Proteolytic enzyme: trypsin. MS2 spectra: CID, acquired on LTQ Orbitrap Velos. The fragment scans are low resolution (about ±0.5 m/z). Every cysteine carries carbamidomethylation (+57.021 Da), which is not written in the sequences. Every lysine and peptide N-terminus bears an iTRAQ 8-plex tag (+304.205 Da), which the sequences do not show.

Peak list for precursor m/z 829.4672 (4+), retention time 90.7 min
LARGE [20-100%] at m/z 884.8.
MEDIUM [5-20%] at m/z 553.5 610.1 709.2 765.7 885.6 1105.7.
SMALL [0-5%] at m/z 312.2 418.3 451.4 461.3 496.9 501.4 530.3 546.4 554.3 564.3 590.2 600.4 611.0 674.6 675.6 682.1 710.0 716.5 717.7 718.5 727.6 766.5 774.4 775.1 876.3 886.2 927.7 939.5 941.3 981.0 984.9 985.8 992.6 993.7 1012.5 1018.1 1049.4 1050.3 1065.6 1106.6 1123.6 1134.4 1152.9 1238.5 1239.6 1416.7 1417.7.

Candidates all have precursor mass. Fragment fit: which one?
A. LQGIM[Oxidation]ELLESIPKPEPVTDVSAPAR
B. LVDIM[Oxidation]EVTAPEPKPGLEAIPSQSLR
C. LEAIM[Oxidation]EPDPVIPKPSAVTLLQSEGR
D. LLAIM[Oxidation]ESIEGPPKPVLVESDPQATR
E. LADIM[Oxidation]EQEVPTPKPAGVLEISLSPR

Option A: LQGIM[Oxidation]ELLESIPKPEPVTDVSAPAR.

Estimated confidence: 99%
Fragment assignments:
mz,ion
496.9,b6^2
553.5,b7^2
610.1,b8^2
674.6,b9^2
709.2,b10-H2O^2
765.7,b11-H2O^2
884.8,y14^2
992.6,b6
993.7,b6+i
1238.5,y12
1239.6,y12+i